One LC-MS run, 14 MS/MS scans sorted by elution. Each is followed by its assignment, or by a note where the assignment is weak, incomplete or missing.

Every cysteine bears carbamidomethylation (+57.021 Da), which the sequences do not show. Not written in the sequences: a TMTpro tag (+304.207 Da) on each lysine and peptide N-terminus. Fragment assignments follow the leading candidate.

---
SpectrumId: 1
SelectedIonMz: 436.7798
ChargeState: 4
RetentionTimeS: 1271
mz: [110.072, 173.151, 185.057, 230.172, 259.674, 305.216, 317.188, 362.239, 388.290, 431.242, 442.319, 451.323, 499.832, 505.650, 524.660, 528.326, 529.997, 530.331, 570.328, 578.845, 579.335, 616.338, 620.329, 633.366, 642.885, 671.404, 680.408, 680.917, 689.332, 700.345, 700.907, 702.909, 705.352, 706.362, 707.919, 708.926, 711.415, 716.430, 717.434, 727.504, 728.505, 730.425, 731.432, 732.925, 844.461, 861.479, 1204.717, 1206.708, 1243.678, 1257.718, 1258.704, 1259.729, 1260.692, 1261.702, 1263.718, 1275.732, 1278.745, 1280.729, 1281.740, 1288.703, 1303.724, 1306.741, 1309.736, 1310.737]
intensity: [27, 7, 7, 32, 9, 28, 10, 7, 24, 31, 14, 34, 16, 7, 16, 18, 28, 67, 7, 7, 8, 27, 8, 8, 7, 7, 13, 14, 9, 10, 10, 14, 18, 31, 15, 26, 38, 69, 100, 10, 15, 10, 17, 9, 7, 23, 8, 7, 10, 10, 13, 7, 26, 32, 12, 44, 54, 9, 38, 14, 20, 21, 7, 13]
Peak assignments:
| m/z | ion |
|---|---|
| 451.323 | y1 |
| 442.319 | y2^2 |
| 499.832 | y3^2 |
| 362.239 | b1 |
| 259.674 | b2^2 |
| 633.366 | b3 |
| 317.188 | b3^2 |
| 861.479 | b5 |
| 431.242 | b5^2 |
| 616.338 | b3-NH3 |
| 844.461 | b5-NH3 |
| 305.216 | whole tag |
Peptide: GRDLDKK, 0.90

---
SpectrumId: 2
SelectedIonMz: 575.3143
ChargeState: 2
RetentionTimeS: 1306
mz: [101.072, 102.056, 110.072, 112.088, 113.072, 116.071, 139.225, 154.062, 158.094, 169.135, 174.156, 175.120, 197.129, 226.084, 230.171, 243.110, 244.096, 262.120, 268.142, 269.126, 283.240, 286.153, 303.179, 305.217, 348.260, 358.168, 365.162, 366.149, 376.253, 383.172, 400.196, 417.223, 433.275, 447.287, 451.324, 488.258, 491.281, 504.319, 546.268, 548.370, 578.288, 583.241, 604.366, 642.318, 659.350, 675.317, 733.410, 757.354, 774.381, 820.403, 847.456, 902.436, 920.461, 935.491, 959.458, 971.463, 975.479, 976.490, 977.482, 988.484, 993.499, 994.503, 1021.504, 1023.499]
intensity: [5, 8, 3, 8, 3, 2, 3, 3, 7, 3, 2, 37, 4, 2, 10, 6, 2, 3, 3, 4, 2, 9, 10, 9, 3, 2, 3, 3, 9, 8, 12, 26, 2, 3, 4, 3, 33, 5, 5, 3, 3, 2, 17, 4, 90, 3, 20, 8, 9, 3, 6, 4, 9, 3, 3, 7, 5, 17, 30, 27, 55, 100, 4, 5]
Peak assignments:
| m/z | ion |
|---|---|
| 175.120 | y1 |
| 303.179 | y2 |
| 417.223 | y3 |
| 546.268 | y4 |
| 659.350 | y5 |
| 774.381 | y6 |
| 376.253 | b1 |
| 491.281 | b2 |
| 604.366 | b3 |
| 733.410 | b4 |
| 847.456 | b5 |
| 158.094 | y1-NH3 |
| 286.153 | y2-NH3 |
| 400.196 | y3-NH3 |
| 642.318 | y5-NH3 |
| 757.354 | y6-NH3 |
| 348.260 | a1 |
| 226.084 | EN-H2O internal |
| 243.110 | NQ internal |
| 244.096 | EN internal |
| 101.072 | Q immonium |
| 102.056 | E immonium |
| 112.088 | R-NH3 immonium |
| 305.217 | whole tag |
Peptide: ADLENQR, 0.99

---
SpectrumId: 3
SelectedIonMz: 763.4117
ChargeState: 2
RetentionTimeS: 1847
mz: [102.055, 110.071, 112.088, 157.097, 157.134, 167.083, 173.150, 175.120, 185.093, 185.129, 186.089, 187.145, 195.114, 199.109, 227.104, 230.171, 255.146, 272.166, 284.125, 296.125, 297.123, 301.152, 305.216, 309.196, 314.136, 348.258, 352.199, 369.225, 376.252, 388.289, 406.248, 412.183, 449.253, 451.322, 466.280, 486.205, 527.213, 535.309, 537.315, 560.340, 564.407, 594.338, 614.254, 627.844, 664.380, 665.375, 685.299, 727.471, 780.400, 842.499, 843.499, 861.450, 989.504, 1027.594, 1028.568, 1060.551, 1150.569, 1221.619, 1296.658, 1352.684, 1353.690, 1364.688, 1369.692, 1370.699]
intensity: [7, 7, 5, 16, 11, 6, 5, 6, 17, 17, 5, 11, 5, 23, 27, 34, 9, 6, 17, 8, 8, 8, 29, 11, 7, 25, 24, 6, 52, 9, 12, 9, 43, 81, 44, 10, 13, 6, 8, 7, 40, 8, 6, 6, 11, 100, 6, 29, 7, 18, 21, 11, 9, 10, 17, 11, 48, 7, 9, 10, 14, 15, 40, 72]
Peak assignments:
| m/z | ion |
|---|---|
| 175.120 | y1 |
| 369.225 | y3 |
| 466.280 | y4 |
| 537.315 | y5 |
| 594.338 | y6 |
| 665.375 | y7 |
| 780.400 | y8 |
| 1150.569 | y11 |
| 376.252 | b1 |
| 560.340 | b3 |
| 861.450 | b5 |
| 989.504 | b7 |
| 1060.551 | b8 |
| 255.146 | y2-NH3 |
| 352.199 | y3-NH3 |
| 449.253 | y4-NH3 |
| 348.258 | a1 |
| 112.088 | R-NH3 immonium |
| 305.216 | whole tag |
Peptide: APSWDAGAPPPR, 0.99

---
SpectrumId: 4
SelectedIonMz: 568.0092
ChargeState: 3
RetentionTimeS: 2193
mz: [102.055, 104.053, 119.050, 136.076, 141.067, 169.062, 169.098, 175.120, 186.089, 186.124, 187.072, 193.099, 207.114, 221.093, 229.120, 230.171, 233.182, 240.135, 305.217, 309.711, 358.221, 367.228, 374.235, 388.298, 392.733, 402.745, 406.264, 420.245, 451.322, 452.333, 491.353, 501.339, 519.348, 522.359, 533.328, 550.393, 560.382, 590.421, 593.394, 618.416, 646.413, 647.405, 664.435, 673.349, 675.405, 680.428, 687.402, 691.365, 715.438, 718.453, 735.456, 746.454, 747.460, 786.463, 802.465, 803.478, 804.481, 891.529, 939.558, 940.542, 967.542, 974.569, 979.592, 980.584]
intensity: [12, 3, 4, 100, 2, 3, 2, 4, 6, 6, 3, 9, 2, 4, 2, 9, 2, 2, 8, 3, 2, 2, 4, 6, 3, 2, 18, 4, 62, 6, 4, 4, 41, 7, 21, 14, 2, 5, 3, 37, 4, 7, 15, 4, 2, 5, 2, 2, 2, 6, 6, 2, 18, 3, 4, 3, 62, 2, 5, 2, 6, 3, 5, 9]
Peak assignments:
| m/z | ion |
|---|---|
| 451.322 | y1 |
| 550.393 | y2 |
| 664.435 | y3 |
| 406.264 | b1 |
| 519.348 | b2 |
| 618.416 | b3 |
| 747.460 | b4 |
| 804.481 | b5 |
| 967.542 | b6 |
| 647.405 | y3-NH3 |
| 501.339 | b2-H2O |
| 786.463 | b5-H2O |
| 491.353 | a2 |
| 590.421 | a3 |
| 169.062 | EG-H2O internal |
| 186.089 | AN internal |
| 187.072 | EG internal |
| 193.099 | GY-CO internal |
| 221.093 | GY internal |
| 229.120 | VE internal |
| 102.055 | E immonium |
| 136.076 | Y immonium |
| 305.217 | whole tag |
Peptide: TIVEGYANVK, 0.99

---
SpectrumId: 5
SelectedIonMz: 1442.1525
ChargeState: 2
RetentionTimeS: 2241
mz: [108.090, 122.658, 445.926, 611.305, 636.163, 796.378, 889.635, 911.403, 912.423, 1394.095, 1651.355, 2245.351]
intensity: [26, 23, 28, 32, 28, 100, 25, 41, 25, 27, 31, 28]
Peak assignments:
| m/z | ion |
|---|---|
| 611.305 | y4 |
| 796.378 | y6 |
| 911.403 | y7 |
Peptide: YGSGSGQQSVTGVEESDDANSYWR, 0.60; something else, 0.40

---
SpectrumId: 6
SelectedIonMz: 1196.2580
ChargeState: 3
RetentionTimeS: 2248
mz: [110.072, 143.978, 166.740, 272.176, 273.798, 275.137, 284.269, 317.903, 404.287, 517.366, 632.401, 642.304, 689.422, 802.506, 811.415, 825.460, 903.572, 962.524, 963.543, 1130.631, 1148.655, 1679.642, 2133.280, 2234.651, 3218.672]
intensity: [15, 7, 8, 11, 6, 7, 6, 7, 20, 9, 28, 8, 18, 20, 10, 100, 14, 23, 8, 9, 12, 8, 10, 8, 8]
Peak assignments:
| m/z | ion |
|---|---|
| 272.176 | y2 |
| 825.460 | y9 |
| 962.524 | y10 |
| 811.415 | y19^2 |
| 404.287 | b1 |
| 517.366 | b2 |
| 632.401 | b3 |
| 689.422 | b4 |
| 802.506 | b5 |
| 1148.655 | b9 |
| 1130.631 | b9-H2O |
| 110.072 | H immonium |
Peptide: VLDGLTASSPGSGSSSGSNSGGAGSGSVHPGGTAGLPR, 0.90

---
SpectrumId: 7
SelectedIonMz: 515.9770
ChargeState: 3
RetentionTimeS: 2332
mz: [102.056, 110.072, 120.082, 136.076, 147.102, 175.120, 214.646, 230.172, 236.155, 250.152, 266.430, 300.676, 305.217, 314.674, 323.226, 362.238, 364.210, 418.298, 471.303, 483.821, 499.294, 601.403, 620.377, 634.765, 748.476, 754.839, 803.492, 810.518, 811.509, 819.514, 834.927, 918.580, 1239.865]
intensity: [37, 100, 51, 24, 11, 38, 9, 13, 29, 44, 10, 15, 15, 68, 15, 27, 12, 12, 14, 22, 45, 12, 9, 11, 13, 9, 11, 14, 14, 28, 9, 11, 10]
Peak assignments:
| m/z | ion |
|---|---|
| 175.120 | y1 |
| 601.403 | y5 |
| 748.476 | y6 |
| 819.514 | y7 |
| 918.580 | y8 |
| 362.238 | b1 |
| 499.294 | b2 |
| 250.152 | b2^2 |
| 314.674 | b3^2 |
| 364.210 | b4^2 |
| 471.303 | a2 |
| 102.056 | E immonium |
| 110.072 | H immonium |
| 120.082 | F immonium |
| 305.217 | whole tag |
Peptide: GHEVAFTILVR, 0.99

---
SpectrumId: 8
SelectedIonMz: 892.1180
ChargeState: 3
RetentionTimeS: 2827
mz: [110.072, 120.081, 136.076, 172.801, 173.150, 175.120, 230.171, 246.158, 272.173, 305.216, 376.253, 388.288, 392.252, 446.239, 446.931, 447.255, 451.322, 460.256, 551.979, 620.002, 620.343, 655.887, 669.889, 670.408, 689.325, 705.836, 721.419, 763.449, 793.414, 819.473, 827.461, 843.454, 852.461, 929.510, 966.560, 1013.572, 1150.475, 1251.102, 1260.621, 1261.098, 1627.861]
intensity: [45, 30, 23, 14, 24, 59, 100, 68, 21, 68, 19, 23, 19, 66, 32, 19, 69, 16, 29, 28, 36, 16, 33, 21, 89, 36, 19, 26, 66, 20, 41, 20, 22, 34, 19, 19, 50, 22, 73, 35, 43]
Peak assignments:
| m/z | ion |
|---|---|
| 175.120 | y1 |
| 246.158 | y2 |
| 446.239 | y4 |
| 689.325 | y6 |
| 1150.475 | y9 |
| 392.252 | b1 |
| 305.216 | whole tag |
Peptide: SLKETIEDCWDQDAEAR, 0.90

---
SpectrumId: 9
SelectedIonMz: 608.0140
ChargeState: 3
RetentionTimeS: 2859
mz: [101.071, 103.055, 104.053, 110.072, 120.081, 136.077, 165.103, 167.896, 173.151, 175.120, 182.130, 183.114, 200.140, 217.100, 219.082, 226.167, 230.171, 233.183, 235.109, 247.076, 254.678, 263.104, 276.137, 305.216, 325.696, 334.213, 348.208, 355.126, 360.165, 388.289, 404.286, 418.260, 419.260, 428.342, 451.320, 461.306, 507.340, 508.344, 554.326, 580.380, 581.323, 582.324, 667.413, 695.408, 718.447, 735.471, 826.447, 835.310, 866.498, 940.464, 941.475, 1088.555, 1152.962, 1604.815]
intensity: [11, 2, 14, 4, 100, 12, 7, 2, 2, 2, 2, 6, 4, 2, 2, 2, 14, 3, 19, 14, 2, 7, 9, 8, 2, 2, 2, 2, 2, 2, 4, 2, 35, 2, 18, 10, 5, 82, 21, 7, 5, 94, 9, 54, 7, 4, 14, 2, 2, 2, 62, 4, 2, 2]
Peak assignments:
| m/z | ion |
|---|---|
| 451.320 | y1 |
| 226.167 | y1^2 |
| 508.344 | y2 |
| 254.678 | y2^2 |
| 419.260 | b1 |
| 582.324 | b2 |
| 554.326 | a2 |
| 217.100 | FS-H2O internal |
| 235.109 | FS internal |
| 110.072 | H immonium |
| 120.081 | F immonium |
| 136.077 | Y immonium |
| 305.216 | whole tag |
Peptide: NYFLFSHTGK, 0.40; NYLFFSHTGK, 0.35; something else, 0.25
These differ by one swap of neighbours.
Likely co-fragmented peptide: NYIMDFQVGK (3+), giving b3 695.408, y4 735.471, b4 826.447, b5 941.475

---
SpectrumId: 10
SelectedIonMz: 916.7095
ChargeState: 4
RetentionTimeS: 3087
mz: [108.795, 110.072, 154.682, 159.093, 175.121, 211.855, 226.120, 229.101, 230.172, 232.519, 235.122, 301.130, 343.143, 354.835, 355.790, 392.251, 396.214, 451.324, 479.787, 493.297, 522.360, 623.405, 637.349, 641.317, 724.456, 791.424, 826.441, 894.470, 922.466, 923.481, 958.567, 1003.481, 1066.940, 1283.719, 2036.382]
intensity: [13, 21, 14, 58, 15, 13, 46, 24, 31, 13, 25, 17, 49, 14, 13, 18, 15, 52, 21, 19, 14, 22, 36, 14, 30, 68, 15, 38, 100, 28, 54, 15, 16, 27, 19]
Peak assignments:
| m/z | ion |
|---|---|
| 451.324 | y1 |
| 522.360 | y2 |
| 623.405 | y3 |
| 724.456 | y4 |
| 958.567 | y6 |
| 479.787 | y6^2 |
| 1283.719 | y9 |
| 392.251 | b1 |
| 493.297 | b2 |
| 637.349 | b4 |
| 791.424 | b6 |
| 922.466 | b7 |
| 894.470 | a7 |
| 226.120 | PQ internal |
| 229.101 | MP internal |
| 235.122 | PH internal |
| 301.130 | NW internal |
| 343.143 | PMN internal |
| 110.072 | H immonium |
| 159.093 | W immonium |
Peptide: STSGPGMPMNWPQFEEWNPDLPHTTAK, 0.90

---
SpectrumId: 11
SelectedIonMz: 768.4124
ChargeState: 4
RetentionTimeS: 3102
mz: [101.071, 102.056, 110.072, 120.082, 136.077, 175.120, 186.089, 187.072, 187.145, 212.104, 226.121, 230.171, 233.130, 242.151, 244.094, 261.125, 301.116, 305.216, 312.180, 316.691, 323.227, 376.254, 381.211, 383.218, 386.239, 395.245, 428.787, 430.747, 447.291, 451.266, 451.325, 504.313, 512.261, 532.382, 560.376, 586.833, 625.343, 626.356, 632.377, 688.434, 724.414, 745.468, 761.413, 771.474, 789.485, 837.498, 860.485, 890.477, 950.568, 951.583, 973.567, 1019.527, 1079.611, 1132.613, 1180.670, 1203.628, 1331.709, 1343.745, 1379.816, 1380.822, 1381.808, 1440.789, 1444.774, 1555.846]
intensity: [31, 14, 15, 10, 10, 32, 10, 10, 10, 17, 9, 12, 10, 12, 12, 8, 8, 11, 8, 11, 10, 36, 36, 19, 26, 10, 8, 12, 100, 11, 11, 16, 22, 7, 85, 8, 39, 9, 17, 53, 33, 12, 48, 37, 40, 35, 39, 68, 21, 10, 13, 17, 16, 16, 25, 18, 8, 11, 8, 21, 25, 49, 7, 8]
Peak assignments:
| m/z | ion |
|---|---|
| 175.120 | y1 |
| 312.180 | y2 |
| 383.218 | y3 |
| 512.261 | y4 |
| 625.343 | y5 |
| 724.414 | y6 |
| 837.498 | y7 |
| 1180.670 | y10 |
| 1343.745 | y11 |
| 1440.789 | y12 |
| 376.254 | b1 |
| 447.291 | b2 |
| 560.376 | b3 |
| 688.434 | b4 |
| 789.485 | b5 |
| 1331.709 | b10 |
| 771.474 | b5-H2O |
| 532.382 | a3 |
| 186.089 | QG internal |
| 187.072 | GE internal |
| 212.104 | NP internal |
| 233.130 | PY-CO internal |
| 242.151 | LQ internal |
| 244.094 | DQ internal |
| 261.125 | PY internal |
| 301.116 | DQG internal |
| 101.071 | Q immonium |
| 102.056 | E immonium |
| 110.072 | H immonium |
| 136.077 | Y immonium |
| 305.216 | whole tag |
Peptide: AALQTIGEDQGQNPYTELLVLEAHR, 0.99
Likely co-fragmented peptide: AQQEVLQALEPQVDYLR (3+), giving y3 451.266, b2 504.313, b4 761.413, b5 860.485, y7 890.477, b6 973.567, y8 1019.527, y9 1132.613

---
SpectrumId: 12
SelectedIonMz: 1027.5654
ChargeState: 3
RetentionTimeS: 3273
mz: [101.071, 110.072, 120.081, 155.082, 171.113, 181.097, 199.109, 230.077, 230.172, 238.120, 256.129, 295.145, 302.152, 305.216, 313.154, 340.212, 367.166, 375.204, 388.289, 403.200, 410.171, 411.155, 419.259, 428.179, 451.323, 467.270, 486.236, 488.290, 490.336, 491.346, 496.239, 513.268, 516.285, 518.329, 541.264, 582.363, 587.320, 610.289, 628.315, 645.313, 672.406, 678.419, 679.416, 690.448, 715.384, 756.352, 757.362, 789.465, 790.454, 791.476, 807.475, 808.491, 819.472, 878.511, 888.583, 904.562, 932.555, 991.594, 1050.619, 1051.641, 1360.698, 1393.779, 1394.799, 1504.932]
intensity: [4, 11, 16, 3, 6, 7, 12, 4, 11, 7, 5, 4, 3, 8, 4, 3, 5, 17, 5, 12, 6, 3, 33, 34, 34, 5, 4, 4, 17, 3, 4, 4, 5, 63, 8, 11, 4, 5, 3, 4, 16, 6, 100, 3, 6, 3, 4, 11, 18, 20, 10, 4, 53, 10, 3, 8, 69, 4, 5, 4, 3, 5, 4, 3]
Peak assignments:
| m/z | ion |
|---|---|
| 451.323 | y1 |
| 582.363 | y2 |
| 679.416 | y3 |
| 340.212 | y3^2 |
| 807.475 | y4 |
| 878.511 | y5 |
| 991.594 | y6 |
| 1393.779 | y10 |
| 419.259 | b1 |
| 518.329 | b2 |
| 672.406 | b4 |
| 819.472 | b5 |
| 932.555 | b6 |
| 789.465 | y4-H2O |
| 790.454 | y4-NH3 |
| 490.336 | a2 |
| 791.476 | a5 |
| 904.562 | a6 |
| 155.082 | PG internal |
| 171.113 | PT-CO internal |
| 181.097 | PT-H2O internal |
| 199.109 | PT internal |
| 230.077 | ND internal |
| 238.120 | PTG-H2O internal |
| 256.129 | PTG internal |
| 302.152 | PGF internal |
| 313.154 | PTN internal |
| 403.200 | PTGF internal |
| 428.179 | PTND internal |
| 516.285 | PTGFL internal |
| 541.264 | PTNDL internal |
| 587.320 | PTGFLA internal |
| 101.071 | Q immonium |
| 120.081 | F immonium |
| 305.216 | whole tag |
Peptide: NVPGFLPTNDLSQPTGFLAQPMK, 0.99

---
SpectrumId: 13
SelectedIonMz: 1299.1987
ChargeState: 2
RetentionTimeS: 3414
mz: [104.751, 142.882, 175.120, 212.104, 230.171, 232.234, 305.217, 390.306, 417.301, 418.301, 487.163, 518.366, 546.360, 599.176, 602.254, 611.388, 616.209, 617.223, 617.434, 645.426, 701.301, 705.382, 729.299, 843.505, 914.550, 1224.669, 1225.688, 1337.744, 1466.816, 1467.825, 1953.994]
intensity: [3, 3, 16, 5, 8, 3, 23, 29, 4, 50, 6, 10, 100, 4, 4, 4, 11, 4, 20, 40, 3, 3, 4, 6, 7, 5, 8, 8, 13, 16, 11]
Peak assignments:
| m/z | ion |
|---|---|
| 175.120 | y1 |
| 843.505 | y8 |
| 914.550 | y9 |
| 1224.669 | y11 |
| 1337.744 | y12 |
| 1466.816 | y13 |
| 418.301 | b1 |
| 546.360 | b2 |
| 645.426 | b3 |
| 611.388 | y5-NH3 |
| 390.306 | a1 |
| 518.366 | a2 |
| 617.434 | a3 |
| 212.104 | PN internal |
| 487.163 | PNCD internal |
| 616.209 | PNCDE internal |
| 305.217 | whole tag |
| 1467.825 | y13 iso1 |
Peptide: IQVPNCDEIFYAGTGNLLLR, 0.90

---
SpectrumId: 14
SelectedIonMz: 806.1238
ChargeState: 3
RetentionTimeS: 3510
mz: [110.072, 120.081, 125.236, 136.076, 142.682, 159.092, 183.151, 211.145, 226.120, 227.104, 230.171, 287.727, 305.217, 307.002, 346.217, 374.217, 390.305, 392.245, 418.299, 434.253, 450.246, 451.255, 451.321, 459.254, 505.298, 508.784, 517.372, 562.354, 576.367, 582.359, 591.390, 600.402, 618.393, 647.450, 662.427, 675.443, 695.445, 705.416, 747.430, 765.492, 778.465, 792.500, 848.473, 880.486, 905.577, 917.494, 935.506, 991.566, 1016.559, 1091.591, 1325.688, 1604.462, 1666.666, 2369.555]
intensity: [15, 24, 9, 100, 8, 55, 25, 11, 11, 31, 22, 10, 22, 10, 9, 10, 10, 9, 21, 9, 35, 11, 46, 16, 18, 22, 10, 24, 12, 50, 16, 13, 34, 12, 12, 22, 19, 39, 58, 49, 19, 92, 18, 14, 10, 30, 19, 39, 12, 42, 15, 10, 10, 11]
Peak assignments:
| m/z | ion |
|---|---|
| 451.321 | y1 |
| 582.359 | y2 |
| 695.445 | y3 |
| 792.500 | y4 |
| 905.577 | y5 |
| 434.253 | b1 |
| 505.298 | b2 |
| 747.430 | b4 |
| 848.473 | b5 |
| 935.506 | b6 |
| 1091.591 | b8 |
| 1325.688 | b10 |
| 917.494 | b6-H2O |
| 1016.559 | b7-H2O |
| 183.151 | LP-CO internal |
| 211.145 | LP internal |
| 136.076 | Y immonium |
| 159.092 | W immonium |
| 305.217 | whole tag |
Peptide: EALETSVGYAWLPLMK, 0.99

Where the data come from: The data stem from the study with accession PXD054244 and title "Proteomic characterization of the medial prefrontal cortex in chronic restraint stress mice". The sample was taken from Mus musculus. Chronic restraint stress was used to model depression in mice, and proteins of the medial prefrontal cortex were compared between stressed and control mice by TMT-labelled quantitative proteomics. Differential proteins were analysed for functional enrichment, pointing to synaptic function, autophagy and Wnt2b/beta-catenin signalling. Sample details: material: medial prefrontal cortex. The protein sample was treated with trypsin for digestion. The measurements were made on Orbitrap Fusion Lumos.